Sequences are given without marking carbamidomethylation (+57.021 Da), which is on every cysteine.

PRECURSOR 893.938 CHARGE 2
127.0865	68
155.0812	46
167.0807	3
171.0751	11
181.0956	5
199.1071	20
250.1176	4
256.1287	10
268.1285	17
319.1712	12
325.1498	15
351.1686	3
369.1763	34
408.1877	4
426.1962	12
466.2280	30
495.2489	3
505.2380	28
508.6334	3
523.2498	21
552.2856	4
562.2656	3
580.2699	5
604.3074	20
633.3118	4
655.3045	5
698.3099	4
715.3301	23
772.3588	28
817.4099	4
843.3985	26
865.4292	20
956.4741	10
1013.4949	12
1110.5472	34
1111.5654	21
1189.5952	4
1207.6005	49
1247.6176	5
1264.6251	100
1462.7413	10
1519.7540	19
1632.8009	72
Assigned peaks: none
Call: unassigned

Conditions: Cryo-milled skin was extracted step-wise into a cellular fraction (NaCl/CHAPS), a soluble ECM fraction (chaotrope) and an insoluble ECM fraction (CNBr digest). Each fraction was digested by FASP with trypsin and analysed by nanoLC C18 120-min gradient on an LTQ Orbitrap Velos with top-20 CID. Recorded for this sample: organism: Homo sapiens; material: skin, hip; extract: insoluble ECM fraction (CNBr digest). The protein sample was treated with trypsin for digestion. The experiment used LTQ Orbitrap Velos as its mass spectrometer.